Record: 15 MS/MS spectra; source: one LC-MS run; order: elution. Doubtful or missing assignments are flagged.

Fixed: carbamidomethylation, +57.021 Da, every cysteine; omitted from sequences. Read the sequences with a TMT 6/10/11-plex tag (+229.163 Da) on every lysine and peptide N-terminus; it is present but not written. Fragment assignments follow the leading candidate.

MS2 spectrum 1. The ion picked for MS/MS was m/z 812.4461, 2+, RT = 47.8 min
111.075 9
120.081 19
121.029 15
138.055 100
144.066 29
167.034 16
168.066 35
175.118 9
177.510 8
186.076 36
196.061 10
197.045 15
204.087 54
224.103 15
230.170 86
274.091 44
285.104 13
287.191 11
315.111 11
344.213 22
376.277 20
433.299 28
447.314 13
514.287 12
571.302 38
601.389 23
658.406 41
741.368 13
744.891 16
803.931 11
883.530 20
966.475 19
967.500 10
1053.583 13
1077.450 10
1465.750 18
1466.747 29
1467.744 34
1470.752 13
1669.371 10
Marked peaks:
ion	m/z
y1 +K	376.277
y2 +G	433.299
y4 +PA	601.389
y5 +G	658.406
y7 +PQ	883.530
y9 +P[+15.9949]G	1053.583
b1 +G	287.191
b2 +G	344.213
b4 +P[+15.9949]G	514.287
b5 +G	571.302
b7 +P[+15.9949]G	741.368
b9 +PQ	966.475
parent-NH3 2+	803.931
cleaved tag	230.170
Proposed peptide: GGP[+15.9949]GGP[+15.9949]GPQGPAGK (prob. 75%); or other (prob. 25%)

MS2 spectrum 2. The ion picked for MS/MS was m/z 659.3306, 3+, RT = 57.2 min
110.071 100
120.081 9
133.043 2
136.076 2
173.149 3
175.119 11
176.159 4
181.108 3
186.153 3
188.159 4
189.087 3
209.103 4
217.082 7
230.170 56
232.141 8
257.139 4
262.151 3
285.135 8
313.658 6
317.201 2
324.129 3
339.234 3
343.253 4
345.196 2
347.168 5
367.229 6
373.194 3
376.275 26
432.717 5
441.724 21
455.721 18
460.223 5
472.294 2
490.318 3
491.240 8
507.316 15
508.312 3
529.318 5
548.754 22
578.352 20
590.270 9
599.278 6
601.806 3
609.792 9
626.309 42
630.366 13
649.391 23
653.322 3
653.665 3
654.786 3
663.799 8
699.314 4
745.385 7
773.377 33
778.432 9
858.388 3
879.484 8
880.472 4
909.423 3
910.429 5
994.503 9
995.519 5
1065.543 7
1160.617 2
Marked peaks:
ion	m/z
y1 +K	376.275
y2 +M	507.316
y3 +A	578.352
y4 +A	649.391
y5 +E	778.432
y6 +T	879.484
y7 +D	994.503
y8 +A	1065.543
y9 2+ +H	601.806
b1 +H	367.229
b4 +SGD	626.309
b4 2+	313.658
b5 +F	773.377
b6 +H	910.429
b6 2+	455.721
b7 2+ +A	491.240
b8 2+ +D	548.754
b9 2+ +T	599.278
b10 2+ +E	663.799
b11 2+ +A	699.314
b9-H2O 2+	590.270
a1	339.234
a5	745.385
parent-NH3 3+	653.322
int. HA-CO	181.108
int. DT-CO	189.087
int. HA	209.103
int. DT	217.082
int. FH-CO	257.139
int. FH	285.135
int. HAD	324.129
imm. H	110.071
imm. F	120.081
cleaved tag	230.170
Proposed peptide: HSGDFHADTEAAMK isolated at M+1 (prob. 99%)

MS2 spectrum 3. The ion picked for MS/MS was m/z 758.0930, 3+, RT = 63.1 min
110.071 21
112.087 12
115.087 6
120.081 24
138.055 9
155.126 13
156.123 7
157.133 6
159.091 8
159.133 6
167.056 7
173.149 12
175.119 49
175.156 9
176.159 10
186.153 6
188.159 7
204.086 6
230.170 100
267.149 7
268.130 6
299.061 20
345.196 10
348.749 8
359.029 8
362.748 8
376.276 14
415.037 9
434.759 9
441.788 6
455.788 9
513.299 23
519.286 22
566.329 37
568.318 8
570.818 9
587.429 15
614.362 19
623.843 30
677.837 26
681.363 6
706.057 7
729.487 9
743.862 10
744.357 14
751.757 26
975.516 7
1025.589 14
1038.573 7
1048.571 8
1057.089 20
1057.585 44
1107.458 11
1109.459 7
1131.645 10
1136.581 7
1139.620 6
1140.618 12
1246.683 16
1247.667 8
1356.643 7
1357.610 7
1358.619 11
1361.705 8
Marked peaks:
ion	m/z
y1 +R	175.119
y6	614.362
y8 +CK	1131.645
y8 2+	566.329
y9 +D	1246.683
y9 2+	623.843
y10 +N[+0.9840]	1361.705
y10 2+	681.363
b1 +K	587.429
b2 2+ +H	362.748
b3 2+ +W	455.788
b4 +N[+0.9840]	1025.589
b4 2+	513.299
b5 +D	1140.618
b5 2+	570.818
parent-H2O 3+	751.757
imm. H	110.071
imm. R-NH3	112.087
imm. W	159.091
cleaved tag	230.170
Proposed peptide: KHWN[+0.9840]DCKPALSAR isolated at M+1 (prob. 90%)

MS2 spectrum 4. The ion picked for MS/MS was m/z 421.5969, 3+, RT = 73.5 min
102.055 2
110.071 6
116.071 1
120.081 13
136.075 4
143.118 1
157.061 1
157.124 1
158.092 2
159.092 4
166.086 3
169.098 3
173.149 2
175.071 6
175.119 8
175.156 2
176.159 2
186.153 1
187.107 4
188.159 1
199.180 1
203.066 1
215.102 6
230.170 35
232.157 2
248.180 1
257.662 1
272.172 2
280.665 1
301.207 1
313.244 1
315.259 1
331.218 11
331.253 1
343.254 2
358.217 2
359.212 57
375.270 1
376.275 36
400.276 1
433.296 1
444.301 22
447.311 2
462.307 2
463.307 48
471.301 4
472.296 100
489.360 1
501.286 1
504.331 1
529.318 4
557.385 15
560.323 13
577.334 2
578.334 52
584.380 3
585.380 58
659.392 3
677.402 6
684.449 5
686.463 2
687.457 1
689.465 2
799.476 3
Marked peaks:
ion	m/z
y1 +K	376.275
y2 +S	463.307
y2 2+	232.157
y3 +D	578.334
y4 +V	677.402
b1 +E	359.212
b2 +L	472.296
b3 +I	585.380
b4 +V	684.449
b5 +D	799.476
y3-H2O	560.323
y3-H2O 2+	280.665
y4-H2O	659.392
a1	331.218
a2	444.301
a3	557.385
int. DS-CO	175.071
int. VD-CO	187.107
int. DS	203.066
int. VD	215.102
imm. E	102.055
cleaved tag	230.170
Proposed peptide: ELIVDSK isolated at M+1 (prob. 99%)

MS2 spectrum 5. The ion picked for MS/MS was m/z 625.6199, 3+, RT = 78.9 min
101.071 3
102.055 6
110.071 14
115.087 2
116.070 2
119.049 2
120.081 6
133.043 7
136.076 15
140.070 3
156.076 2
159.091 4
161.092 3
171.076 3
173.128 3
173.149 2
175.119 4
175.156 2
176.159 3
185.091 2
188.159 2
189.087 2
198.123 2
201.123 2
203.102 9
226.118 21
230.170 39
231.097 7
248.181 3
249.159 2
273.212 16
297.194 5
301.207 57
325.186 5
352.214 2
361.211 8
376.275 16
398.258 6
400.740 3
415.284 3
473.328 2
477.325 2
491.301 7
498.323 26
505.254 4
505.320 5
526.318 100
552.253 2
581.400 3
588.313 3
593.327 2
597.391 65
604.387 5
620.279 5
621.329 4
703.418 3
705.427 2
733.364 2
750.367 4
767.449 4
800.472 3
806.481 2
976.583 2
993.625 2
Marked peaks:
ion	m/z
y1 +R	175.119
y4 +VCA	505.254
y5 +D	620.279
y6 +L	733.364
b1 +M	361.211
b3 +PY	621.329
b4 +E	750.367
a3	593.327
imm. E	102.055
imm. C(cam)	133.043
imm. Y	136.076
cleaved tag	230.170
Proposed peptide: MPYECGSSLDVCAR isolated at M+1 (prob. 80%); or other (prob. 20%)

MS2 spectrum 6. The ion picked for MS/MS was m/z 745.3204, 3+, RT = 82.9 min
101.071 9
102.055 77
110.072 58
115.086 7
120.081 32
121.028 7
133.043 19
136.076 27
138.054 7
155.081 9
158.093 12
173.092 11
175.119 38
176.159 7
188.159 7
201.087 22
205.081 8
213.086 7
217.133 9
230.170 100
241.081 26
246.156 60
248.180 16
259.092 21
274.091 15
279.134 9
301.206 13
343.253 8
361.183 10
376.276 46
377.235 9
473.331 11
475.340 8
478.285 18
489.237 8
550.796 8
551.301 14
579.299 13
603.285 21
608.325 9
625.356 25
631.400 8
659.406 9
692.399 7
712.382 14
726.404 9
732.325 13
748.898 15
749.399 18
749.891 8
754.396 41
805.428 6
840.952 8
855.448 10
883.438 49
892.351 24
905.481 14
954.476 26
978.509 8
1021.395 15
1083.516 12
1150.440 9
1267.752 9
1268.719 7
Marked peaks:
ion	m/z
y1 +R	175.119
y2 +A	246.156
y3 +D	361.183
y4 +Q	489.237
y5 +N	603.285
y6 +E	732.325
y7 +C	892.351
y8 +E	1021.395
y9 +E	1150.440
b1 +F	377.235
b2 +T	478.285
b3 +F	625.356
b4 +E	754.396
b5 +E	883.438
b6 +A	954.476
b7 +E	1083.516
y1-NH3	158.093
a4	726.404
a5	855.448
imm. Q	101.071
imm. E	102.055
imm. F	120.081
imm. C(cam)	133.043
cleaved tag	230.170
Proposed peptide: FTFEEAEEECENQDAR isolated at M+1 (prob. 90%)

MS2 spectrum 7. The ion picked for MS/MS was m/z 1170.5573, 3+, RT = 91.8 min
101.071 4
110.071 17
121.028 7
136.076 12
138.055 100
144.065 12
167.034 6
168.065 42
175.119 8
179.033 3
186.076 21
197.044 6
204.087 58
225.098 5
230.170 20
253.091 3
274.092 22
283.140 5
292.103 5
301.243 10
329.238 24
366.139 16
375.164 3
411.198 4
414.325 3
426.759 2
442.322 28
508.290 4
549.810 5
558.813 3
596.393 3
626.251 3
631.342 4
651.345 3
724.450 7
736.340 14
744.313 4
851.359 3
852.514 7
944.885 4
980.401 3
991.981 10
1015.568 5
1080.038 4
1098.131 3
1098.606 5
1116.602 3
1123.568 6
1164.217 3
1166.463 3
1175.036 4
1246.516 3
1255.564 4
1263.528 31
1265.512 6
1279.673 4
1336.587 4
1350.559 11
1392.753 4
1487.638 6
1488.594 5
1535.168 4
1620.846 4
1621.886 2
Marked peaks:
ion	m/z
y1 +R	175.119
y6	736.340
y7 +D	851.359
y8 +E	980.401
y10 +GE	1166.463
y11 +P	1263.528
y12 +S	1350.559
y13 +H	1487.638
y13 2+	744.313
y17 2+	944.885
b1 +V	329.238
b2 +L	442.322
b4 +PG	596.393
b5 +Q	724.450
b6 +Q	852.514
b7 +Y	1015.568
b9 +TY	1279.673
b10 +I	1392.753
b17 2+	1080.038
b18 2+ +S	1123.568
y11-NH3	1246.516
b8-H2O	1098.606
a1	301.243
a2	414.325
parent-H2O 3+	1164.217
int. PGQ	283.140
int. PGQQ	411.198
imm. Q	101.071
imm. H	110.071
imm. Y	136.076
cleaved tag	230.170
Proposed peptide: VLPGQQYTYILDASQDHSPGEEDSNCVTR isolated at M+1 (prob. 99%)

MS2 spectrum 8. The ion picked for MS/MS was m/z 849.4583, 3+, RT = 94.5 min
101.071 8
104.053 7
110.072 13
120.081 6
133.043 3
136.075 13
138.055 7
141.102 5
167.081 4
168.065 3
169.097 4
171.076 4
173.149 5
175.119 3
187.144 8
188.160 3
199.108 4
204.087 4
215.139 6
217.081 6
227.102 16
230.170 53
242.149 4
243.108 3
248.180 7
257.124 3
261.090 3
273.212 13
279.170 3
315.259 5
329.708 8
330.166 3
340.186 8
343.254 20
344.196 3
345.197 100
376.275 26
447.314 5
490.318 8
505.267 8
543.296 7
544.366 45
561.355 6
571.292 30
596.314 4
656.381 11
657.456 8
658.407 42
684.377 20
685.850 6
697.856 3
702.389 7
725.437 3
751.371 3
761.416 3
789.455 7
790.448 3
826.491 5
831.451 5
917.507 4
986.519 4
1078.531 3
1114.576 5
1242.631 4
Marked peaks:
ion	m/z
y1 +K	376.275
y2 +A	447.314
y3 +P	544.366
y4 +L	657.456
b1 +L	343.254
b5	725.437
b6 +T	826.491
b7 +C	986.519
b8 +Q	1114.576
b9 +Q	1242.631
a1	315.259
imm. Q	101.071
imm. M	104.053
imm. C(cam)	133.043
cleaved tag	230.170
Proposed peptide: LPPSTTCQQQM[+15.9949]EELLPAK isolated at M+1 (prob. 90%)

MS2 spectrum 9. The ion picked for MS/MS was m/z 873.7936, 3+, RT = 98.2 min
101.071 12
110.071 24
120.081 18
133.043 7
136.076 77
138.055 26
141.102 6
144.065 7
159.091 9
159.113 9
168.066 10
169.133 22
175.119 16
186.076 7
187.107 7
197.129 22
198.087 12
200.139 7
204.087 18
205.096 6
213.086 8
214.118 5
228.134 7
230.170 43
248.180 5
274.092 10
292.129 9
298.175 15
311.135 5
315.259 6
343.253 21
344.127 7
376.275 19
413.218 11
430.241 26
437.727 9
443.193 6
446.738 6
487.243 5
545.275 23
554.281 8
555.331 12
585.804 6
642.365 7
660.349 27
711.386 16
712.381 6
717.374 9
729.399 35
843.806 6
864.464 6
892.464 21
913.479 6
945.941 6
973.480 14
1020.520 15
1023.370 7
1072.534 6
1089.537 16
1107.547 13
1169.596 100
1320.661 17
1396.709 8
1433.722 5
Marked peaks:
ion	m/z
y1 +R	175.119
y4 +PSA	430.241
y6 +MV	660.349
y9 +TPD	973.480
y9 2+	487.243
y10 +V	1072.534
b1 +L	343.253
b3 +PD	555.331
b4 +S	642.365
b5 +S	729.399
b6 +Y	892.464
b7 +Q	1020.520
b8 +S	1107.547
b10 +VN	1320.661
y4-NH3	413.218
b5-H2O	711.386
b8-H2O	1089.537
a1	315.259
a6	864.464
int. VTP	298.175
int. PDM	344.127
int. PDMV	443.193
imm. Q	101.071
imm. Y	136.076
cleaved tag	230.170
Proposed peptide: LPDSSYQSVNIP[+15.9949]VTPDMVPSAR isolated at M+1 (prob. 90%)

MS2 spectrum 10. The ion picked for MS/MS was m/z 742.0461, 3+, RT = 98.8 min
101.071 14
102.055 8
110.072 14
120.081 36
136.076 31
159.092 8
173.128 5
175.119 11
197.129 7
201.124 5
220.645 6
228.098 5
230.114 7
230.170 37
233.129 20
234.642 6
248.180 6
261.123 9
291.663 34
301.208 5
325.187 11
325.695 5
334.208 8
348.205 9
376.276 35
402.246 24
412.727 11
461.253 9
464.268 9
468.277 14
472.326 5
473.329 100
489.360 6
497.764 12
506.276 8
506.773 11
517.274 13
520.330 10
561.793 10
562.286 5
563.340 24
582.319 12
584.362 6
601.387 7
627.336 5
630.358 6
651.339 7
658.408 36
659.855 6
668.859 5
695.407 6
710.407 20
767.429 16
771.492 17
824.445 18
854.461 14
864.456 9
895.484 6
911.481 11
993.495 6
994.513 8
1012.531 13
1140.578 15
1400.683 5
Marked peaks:
ion	m/z
y1 +R	175.119
y3 +NL	402.246
y4 +N[+0.9840]	517.274
y5 +I	630.358
y7 +SF	864.456
y8 +E	993.495
y9 +F	1140.578
y11 +PY	1400.683
b2 +TH	468.277
b2 2+	234.642
b3 +N	582.319
b3 2+	291.663
b4 +L	695.407
b4 2+	348.205
b5 +E	824.445
b5 2+	412.727
b6 2+ +P	461.253
imm. E	102.055
imm. H	110.072
imm. F	120.081
imm. Y	136.076
cleaved tag	230.170
Proposed peptide: THNLEPYFESFIN[+0.9840]NLR (prob. 99%)

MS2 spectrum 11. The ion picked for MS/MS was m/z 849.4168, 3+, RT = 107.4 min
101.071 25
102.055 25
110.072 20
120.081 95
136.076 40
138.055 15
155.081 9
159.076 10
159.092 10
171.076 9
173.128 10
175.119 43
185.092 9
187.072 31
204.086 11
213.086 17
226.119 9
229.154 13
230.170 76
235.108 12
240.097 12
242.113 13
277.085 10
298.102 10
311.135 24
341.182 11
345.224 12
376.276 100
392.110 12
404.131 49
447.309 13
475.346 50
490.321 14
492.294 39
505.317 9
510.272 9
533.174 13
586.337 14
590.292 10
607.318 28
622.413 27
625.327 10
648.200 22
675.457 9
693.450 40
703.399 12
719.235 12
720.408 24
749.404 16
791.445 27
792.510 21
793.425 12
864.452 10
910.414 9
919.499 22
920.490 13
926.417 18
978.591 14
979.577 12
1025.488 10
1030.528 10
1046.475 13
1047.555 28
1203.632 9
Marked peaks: none made
Proposed peptide: no peptide assigned

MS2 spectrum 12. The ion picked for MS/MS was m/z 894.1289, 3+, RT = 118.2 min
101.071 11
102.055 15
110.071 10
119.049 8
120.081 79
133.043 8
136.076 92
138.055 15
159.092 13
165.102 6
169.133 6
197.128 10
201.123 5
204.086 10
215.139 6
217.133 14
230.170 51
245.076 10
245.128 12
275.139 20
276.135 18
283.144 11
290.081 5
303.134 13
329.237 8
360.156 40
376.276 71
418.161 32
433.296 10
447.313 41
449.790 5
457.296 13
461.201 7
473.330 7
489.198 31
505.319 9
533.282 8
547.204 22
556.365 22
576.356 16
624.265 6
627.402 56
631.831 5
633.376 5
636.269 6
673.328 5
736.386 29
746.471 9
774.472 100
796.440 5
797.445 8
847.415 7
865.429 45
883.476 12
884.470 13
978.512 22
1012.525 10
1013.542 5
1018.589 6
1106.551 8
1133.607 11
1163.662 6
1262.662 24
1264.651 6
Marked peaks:
ion	m/z
y1 +K	376.276
y2 +A	447.313
y3 +E	576.356
y4 +C	736.386
y5 +E	865.429
y6 +I	978.512
b1 +V	329.237
b2 +Q	457.296
b3 +V	556.365
b4 +A	627.402
b5 +F	774.472
b7 +PF	1018.589
b9 +DE	1262.662
y5-H2O	847.415
a5	746.471
int. FP-CO	217.133
int. DE	245.076
int. FP	245.128
int. FQ	276.135
int. EC	290.081
int. PFD	360.156
int. PFDE	489.198
imm. Q	101.071
imm. E	102.055
imm. F	120.081
imm. C(cam)	133.043
imm. Y	136.076
cleaved tag	230.170
Proposed peptide: VQVAFPFDEYFQIECEAK isolated at M+2 (prob. 99%)

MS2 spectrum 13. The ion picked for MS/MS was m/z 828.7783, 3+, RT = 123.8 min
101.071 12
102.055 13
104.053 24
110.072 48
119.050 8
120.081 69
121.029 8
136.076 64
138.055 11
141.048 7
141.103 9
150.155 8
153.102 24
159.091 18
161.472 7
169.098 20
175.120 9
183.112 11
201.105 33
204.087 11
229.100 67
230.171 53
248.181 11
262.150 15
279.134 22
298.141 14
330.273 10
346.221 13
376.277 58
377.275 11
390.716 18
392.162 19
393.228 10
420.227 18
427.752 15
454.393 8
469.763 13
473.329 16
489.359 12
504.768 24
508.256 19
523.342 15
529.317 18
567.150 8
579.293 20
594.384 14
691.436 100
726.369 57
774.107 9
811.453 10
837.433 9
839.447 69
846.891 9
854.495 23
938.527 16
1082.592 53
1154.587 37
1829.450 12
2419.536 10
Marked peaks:
ion	m/z
y1 +K	376.277
y2 +F	523.342
y3 +A	594.384
y4 +P	691.436
y4 2+	346.221
y5 +Y	854.495
y5 2+	427.752
y7 +PM	1082.592
b1 +Y	393.228
b2 +D	508.256
b3 +A	579.293
b4 +F	726.369
b5 +L	839.447
b6 +V	938.527
a5	811.453
int. PA-CO	141.103
int. PA	169.098
int. PM-CO	201.105
int. PM	229.100
int. PMY	392.162
imm. M	104.053
imm. F	120.081
imm. Y	136.076
cleaved tag	230.171
Proposed peptide: YDAFLVTNM[+15.9949]VPMYPAFK isolated at M+3 (prob. 45%); or YDAFLVTN[+0.9840]M[+15.9949]VPMYPAFK isolated at M+2 (prob. 40%)

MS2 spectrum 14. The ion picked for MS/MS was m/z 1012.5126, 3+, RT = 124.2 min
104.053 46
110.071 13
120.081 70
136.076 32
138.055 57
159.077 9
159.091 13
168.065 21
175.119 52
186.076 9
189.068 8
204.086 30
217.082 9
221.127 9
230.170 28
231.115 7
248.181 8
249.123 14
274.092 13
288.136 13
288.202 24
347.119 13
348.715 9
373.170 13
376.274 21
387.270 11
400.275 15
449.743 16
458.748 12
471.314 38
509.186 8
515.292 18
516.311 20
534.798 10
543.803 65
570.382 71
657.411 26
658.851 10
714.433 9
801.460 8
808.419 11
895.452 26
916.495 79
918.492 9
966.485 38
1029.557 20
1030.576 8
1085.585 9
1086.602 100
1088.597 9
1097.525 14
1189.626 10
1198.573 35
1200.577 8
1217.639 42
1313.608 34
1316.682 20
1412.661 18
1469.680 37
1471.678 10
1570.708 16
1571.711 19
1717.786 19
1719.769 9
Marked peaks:
ion	m/z
y1 +R	175.119
y2 +L	288.202
y3 +V	387.270
y4 +E	516.311
y6 +YE	808.419
y7 +S	895.452
y8 +A	966.485
y9 +M	1097.525
y10 +T	1198.573
y11 +D	1313.608
y12 +V	1412.661
y13 +G	1469.680
y15 +FT	1717.786
b2 +GI	400.275
b3 +A	471.314
b4 +V	570.382
b5 +S	657.411
b6 +G	714.433
b7 +S	801.460
b8 +D	916.495
b10 +LG	1086.602
b11 +M	1217.639
b12 +V	1316.682
int. TG	159.077
int. GM	189.068
int. DT	217.082
int. FT-CO	221.127
int. MV	231.115
int. FT	249.123
int. GMV	288.136
int. SGSD	347.119
int. GSDL	373.170
int. SYEE	509.186
imm. M	104.053
imm. F	120.081
imm. Y	136.076
cleaved tag	230.170
Proposed peptide: GIAVSGSDLGMVFTGVDTMASYEEVLR isolated at M+2 (prob. 99%)

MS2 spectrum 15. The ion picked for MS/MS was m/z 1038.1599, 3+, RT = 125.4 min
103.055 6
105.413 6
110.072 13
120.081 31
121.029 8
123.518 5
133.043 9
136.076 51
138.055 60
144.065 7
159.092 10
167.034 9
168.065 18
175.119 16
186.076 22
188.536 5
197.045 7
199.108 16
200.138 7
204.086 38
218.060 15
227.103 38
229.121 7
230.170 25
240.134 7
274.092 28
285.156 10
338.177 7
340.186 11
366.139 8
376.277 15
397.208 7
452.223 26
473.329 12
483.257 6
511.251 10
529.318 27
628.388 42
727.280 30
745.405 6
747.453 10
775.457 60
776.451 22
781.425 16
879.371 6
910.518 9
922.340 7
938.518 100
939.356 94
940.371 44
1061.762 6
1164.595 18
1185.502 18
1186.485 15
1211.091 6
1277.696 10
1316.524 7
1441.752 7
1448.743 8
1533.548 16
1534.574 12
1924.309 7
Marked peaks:
ion	m/z
y1 +R	175.119
y2 +Y	338.177
y3 +N	452.223
y5 +CN[+0.9840]	727.280
y7 +PD	939.356
y9 +FV	1185.502
b3 +GLE	529.318
b4 +V	628.388
b5 +F	775.457
b6 +Y	938.518
b8 +PE	1164.595
b9 +L	1277.696
b11 +GN	1448.743
y7-NH3	922.340
a6	910.518
int. PE-CO	199.108
int. GC	218.060
int. PE	227.103
int. LGN	285.156
int. PEL	340.186
int. PELG	397.208
int. PELGN	511.251
imm. F	120.081
imm. C(cam)	133.043
imm. Y	136.076
cleaved tag	230.170
Proposed peptide: GLEVFYPELGNIGCM[+15.9949]FVPDCN[+0.9840]NYR isolated at M+2 (prob. 90%)

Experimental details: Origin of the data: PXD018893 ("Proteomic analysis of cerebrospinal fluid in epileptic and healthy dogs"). The sample was prepared from Canis lupus familiaris. The sample was digested using trypsin. What were the spectra measured on? Q Exactive Plus.